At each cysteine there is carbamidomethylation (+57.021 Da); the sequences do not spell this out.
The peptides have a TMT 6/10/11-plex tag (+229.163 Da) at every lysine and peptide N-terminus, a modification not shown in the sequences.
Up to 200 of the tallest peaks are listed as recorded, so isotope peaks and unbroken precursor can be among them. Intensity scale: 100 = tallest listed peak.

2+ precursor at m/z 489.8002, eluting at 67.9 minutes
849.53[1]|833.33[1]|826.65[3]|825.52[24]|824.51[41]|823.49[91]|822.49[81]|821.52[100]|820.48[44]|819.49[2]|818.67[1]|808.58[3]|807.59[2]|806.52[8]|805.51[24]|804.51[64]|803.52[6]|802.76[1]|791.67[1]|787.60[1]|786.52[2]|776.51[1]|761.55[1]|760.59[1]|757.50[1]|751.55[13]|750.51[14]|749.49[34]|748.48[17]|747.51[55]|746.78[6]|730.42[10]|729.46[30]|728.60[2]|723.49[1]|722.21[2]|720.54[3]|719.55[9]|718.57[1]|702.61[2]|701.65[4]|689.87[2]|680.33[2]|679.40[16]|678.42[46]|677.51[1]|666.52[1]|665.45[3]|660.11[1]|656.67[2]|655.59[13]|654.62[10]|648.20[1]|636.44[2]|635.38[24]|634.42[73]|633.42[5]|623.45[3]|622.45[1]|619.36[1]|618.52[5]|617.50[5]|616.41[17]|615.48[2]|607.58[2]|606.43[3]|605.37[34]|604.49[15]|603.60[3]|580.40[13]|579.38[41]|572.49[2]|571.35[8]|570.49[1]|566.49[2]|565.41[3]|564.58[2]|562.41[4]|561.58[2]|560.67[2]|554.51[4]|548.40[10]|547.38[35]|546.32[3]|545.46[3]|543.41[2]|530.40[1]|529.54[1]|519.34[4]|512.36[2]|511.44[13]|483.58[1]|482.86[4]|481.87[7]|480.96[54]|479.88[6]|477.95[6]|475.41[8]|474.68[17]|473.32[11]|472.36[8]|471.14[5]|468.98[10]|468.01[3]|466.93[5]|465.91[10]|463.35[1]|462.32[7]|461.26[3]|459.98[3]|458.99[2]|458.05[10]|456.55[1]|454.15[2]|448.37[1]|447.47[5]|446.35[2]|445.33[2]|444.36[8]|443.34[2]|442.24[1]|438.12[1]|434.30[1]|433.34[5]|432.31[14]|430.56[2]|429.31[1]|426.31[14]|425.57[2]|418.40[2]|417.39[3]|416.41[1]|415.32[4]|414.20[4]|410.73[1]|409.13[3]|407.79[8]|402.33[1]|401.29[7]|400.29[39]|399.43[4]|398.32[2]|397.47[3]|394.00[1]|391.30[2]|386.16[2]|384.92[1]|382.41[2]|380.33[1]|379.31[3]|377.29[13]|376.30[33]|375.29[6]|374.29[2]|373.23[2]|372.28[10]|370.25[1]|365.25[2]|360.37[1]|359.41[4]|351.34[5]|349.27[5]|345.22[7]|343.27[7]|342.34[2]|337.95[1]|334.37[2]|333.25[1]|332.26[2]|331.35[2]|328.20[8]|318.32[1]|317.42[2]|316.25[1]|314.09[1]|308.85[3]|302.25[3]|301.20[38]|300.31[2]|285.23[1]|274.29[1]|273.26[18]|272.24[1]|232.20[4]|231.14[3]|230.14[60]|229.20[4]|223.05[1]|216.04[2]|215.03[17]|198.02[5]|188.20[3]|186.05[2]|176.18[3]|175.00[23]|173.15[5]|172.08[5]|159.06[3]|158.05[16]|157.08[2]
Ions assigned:
175.00	y1 +R
232.20	y2 +G
345.22	y3 +I
432.31	y4 +S
579.38	y5 +F
678.42	y6 +V
301.20	b1 +A
400.29	b2 +V
547.38	b3 +F
634.42	b4 +S
747.51	b5 +I
804.51	b6 +G
328.20	y3-NH3
616.41	b4-H2O
729.46	b5-H2O
273.26	a1
372.28	a2
519.34	a3
480.96	prec-H2O++
401.29	b2 iso1
433.34	y4 iso1
548.40	b3 iso1
580.40	y5 iso1
617.50	b4-H2O iso1
635.38	b4 iso1
679.40	y6 iso1
730.42	b5-H2O iso1
748.48	b5 iso1
805.51	b6 iso1
Sequence: AVFSIGR [99%]
Calculated monoisotopic mass: 977.5861 Da; Error: -0.3 ppm; Intensity explained: 38%; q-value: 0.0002; Measured neutral mass: 977.586 Da; Order taken from the database: none

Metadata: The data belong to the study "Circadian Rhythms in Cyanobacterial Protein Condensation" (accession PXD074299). In terms of species, the sample is from Synechococcus elongatus PCC 7942 = FACHB-805. Pellet and supernatant proteins chloroform-methanol extracted, trypsin digested, TMT labelled and fractionated; nano C18 Reprosil column, 180 min ACN gradient, Orbitrap Fusion Lumos DDA top20 HCD. Experimental condition: strain: PCC 7942; time: dusk; extract: insoluble pellet fraction. The digestion used trypsin. How were the spectra acquired? On Orbitrap Fusion Lumos, using CID. Fragment m/z values are accurate only to about 0.5.